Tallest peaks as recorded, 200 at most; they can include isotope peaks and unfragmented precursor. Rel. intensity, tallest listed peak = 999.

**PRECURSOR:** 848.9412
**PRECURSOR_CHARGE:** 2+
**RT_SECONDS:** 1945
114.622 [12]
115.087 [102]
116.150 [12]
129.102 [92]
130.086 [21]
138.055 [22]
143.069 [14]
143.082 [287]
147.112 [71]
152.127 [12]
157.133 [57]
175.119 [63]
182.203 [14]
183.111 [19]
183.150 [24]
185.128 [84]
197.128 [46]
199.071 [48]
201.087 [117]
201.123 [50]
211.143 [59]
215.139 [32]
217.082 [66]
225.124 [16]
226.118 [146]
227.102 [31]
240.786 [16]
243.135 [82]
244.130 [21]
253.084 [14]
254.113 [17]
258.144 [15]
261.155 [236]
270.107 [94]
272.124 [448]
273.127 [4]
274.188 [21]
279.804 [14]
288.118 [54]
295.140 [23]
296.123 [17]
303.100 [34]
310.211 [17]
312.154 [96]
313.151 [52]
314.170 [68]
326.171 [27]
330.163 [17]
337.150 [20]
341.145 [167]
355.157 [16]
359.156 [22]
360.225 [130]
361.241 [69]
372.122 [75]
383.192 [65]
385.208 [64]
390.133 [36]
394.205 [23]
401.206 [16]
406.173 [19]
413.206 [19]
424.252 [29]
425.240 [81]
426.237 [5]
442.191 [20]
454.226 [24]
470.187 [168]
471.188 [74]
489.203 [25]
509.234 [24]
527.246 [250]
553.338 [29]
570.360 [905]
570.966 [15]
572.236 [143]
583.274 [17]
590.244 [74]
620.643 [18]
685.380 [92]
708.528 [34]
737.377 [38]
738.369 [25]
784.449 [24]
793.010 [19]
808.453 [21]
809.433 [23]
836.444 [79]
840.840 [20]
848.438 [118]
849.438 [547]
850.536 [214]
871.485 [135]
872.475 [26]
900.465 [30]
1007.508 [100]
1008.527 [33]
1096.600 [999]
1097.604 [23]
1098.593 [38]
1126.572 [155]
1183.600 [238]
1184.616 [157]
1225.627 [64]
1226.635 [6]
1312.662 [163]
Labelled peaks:
m/z 147.112: y1 +K
m/z 261.155: y2 +N
m/z 360.225: y3 +V
m/z 570.360: y5 +PI
m/z 685.380: y6 +D
m/z 784.449: y7 +V
m/z 871.485: y8 +S
m/z 1096.600: y10 +PQ
m/z 1225.627: y11 +E
m/z 1312.662: y12 +S
m/z 143.082: b2 +AA
m/z 272.124: b3 +E
m/z 385.208: b4 +L
m/z 129.102: y1-H2O
m/z 130.086: y1-NH3
m/z 553.338: y5-NH3
m/z 254.113: b3-H2O
m/z 454.226: b5-H2O
m/z 583.274: b6-H2O
m/z 115.087: a2
m/z 244.130: a3
m/z 183.111: LS-H2O internal
m/z 183.150: PI-CO internal
m/z 199.071: SE-H2O internal
m/z 201.087: AE internal
m/z 201.123: LS internal
m/z 211.143: PI internal
m/z 215.139: EL-CO internal
m/z 217.082: SE internal
m/z 225.124: EL-H2O internal
m/z 226.118: PQ internal
m/z 227.102: EP internal
m/z 243.135: EL internal
m/z 295.140: PQS-H2O internal
m/z 310.211: PIV internal
m/z 312.154: VDP internal
m/z 313.151: PQS internal
m/z 314.170: AEL internal
m/z 326.171: DPI internal
m/z 330.163: ELS internal
m/z 424.252: PIVN internal
m/z 425.240: VDPI internal
m/z 442.191: SEPQ internal
m/z 527.246: PQSVD internal
m/z 273.127: b3 isotope
m/z 1097.604: y10 isotope
m/z 1226.635: y11 isotope
Call: AAELSEPQSVDPIVNK
Match confidence: secure, 99%
Modifications: none
Chemical formula: C73H121N19O27
Monoisotopic mass: 1695.8679 Da
Mass error: -0.0 ppm
Intensity explained: 60%
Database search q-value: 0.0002
Protein match: Inorganic pyrophosphatase (100578006, A0A7M7G919)
Protein's organism: Apis mellifera
Stretches of unproven order: P7-Q8, P12-I13

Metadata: This sample is of Apis mellifera origin. Cleaved with trypsin. The instrument used was Q Exactive.